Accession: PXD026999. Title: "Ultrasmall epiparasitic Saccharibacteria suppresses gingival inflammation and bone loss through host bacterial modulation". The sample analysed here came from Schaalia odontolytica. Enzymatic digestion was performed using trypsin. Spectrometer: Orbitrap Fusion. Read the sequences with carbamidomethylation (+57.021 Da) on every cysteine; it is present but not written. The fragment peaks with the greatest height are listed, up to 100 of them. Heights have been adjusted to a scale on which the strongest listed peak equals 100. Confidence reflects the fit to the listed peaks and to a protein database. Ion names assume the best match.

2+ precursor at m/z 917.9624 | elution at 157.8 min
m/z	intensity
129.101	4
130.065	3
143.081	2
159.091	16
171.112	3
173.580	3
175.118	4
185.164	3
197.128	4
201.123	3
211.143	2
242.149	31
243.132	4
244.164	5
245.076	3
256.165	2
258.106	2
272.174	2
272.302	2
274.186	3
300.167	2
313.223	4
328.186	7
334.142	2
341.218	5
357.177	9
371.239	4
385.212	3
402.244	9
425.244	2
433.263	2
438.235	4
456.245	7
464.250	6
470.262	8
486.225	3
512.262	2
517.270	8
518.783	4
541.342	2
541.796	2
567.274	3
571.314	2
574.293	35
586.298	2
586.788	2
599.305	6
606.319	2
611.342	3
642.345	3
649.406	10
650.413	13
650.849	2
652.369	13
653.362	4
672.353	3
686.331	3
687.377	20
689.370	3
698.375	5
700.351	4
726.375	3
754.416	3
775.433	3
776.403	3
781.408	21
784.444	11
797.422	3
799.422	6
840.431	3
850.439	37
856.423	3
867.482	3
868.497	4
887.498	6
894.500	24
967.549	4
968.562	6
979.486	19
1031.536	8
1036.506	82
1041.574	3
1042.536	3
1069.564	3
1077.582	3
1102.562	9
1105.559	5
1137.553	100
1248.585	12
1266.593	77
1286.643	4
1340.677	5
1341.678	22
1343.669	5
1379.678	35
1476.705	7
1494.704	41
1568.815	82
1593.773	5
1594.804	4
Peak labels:
| m/z | ion |
|---|---|
| 175.12 | y1 +R |
| 274.19 | y2 +V |
| 402.24 | y3 +Q |
| 517.27 | y4 +D |
| 574.29 | y5 +G |
| 687.38 | y6 +I |
| 850.44 | y7 +Y |
| 979.49 | y8 +E |
| 1036.51 | y9 +G |
| 1137.55 | y10 +T |
| 1266.59 | y11 +E |
| 1379.68 | y12 +L |
| 1494.70 | y13 +D |
| 1593.77 | y14 +V |
| 242.15 | b3 +GAL |
| 341.22 | b4 +V |
| 456.25 | b5 +D |
| 698.38 | b7 +LE |
| 799.42 | b8 +T |
| 1248.59 | y11-H2O |
| 1476.71 | y13-H2O |
| 438.24 | b5-H2O |
| 781.41 | b8-H2O |
| 313.22 | a4 |
| 171.11 | IG internal |
| 243.13 | LE internal |
| 328.19 | LVD internal |
Interpretation: GALVDLETGEYIGDQVR, secure, 99%
Chemical formula: C79H127N21O29 | Share of listed intensity explained: 58%